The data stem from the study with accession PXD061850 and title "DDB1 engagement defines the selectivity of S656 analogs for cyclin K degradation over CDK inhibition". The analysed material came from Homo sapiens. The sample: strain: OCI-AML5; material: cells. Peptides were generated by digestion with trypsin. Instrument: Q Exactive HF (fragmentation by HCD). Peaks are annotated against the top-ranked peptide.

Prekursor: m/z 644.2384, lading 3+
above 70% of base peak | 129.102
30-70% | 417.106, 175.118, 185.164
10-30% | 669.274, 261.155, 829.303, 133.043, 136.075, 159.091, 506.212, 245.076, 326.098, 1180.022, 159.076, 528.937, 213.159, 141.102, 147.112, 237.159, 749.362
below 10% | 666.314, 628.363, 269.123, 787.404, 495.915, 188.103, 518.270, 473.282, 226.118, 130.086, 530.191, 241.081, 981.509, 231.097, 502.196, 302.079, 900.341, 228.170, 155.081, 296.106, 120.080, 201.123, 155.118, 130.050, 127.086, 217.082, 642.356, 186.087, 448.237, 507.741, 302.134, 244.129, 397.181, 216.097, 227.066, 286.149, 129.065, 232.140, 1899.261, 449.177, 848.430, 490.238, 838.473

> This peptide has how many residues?
15 residues in total.

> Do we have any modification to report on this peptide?
Yes. To report: an acetaldehyde adduct on the N-terminus, carbamidomethylation on C2, carbamidomethylation on C10 and carbamidomethylation on C13.

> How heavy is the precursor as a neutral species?
Mass (neutral) 1929.693 Da, computed as (m/z − 1.00728) × 3.

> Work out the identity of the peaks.
175.118,y1
232.140,y2
506.212,y4
669.274,y5
829.303,y6
900.341,y7
302.079,b2
417.106,b3
530.191,b4
502.196,a4
133.043,Imm-C(cam)
136.075,Imm-Y

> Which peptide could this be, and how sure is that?
(+26)-DC(cam)DLQEDEAC(cam)YNC(cam)GR, probability 0.90

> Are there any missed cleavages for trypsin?
Zero.

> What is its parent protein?
Isoform 4 of CCHC-type zinc finger nucleic acid binding protein (CNBP, P62633-4), residues 66 to 80.

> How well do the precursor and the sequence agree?
Calculation gives m/z 644.2382, hence an error of +0.3 ppm.

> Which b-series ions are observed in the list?
b2, b3 and b4.